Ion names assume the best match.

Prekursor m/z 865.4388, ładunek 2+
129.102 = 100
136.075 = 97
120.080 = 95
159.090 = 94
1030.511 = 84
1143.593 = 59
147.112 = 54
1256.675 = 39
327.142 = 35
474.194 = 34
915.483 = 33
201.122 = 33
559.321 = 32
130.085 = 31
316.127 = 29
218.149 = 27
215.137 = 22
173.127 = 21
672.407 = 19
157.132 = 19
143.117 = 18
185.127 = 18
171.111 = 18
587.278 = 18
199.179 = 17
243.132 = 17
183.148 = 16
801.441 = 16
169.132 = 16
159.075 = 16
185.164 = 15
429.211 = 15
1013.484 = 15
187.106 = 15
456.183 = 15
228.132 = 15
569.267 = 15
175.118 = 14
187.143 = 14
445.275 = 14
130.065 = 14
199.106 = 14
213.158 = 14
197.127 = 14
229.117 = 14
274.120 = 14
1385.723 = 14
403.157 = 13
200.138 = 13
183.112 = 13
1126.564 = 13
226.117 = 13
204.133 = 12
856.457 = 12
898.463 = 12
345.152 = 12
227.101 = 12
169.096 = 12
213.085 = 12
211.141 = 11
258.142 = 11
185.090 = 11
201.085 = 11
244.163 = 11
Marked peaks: y1-H2O (129.102) | y1-NH3 (130.085) | y1 (147.112) | internal-LA-CO (157.132) | b2 (159.075) | imm. W (159.090) | internal-LA (185.127) | y2-H2O (200.138) | y2-NH3 (201.122) | internal-EL-CO (215.137) | y2 (218.149) | internal-IN (228.132) | internal-ID (229.117) | internal-EL (243.132) | internal-WE (316.127) | b3-H2O (327.142) | b3 (345.152) | internal-SWE (403.157) | internal-WEL (429.211) | y4 (445.275) | b4-H2O (456.183) | b4 (474.194) | y5 (559.321) | b5-H2O (569.267) | b5 (587.278) | y7 (801.441) | y8-NH3 (898.463) | y8 (915.483) | y9-NH3 (1013.484) | y9 (1030.511) | y10-NH3 (1126.564) | y10 (1143.593) | y11 (1256.675) | y12 (1385.723)
Interpretation: ASWELIDNEINNLAK, firm
Mods: none
Chemical formula: C76H120N20O26
Calculated monoisotopic mass: 1728.8683 Da
Bond coverage: 11 of 14
Precursor neutral mass: 1728.863 Da
Stretches of unproven order: A1-S2, E9-I10, N12-L13

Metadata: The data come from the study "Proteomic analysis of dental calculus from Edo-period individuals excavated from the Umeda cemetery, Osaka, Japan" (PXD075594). The sample: organism: Homo sapiens; material: dental calculus (archaeological). Protease: trypsin. Instrument: Q Exactive Plus (fragmentation by HCD).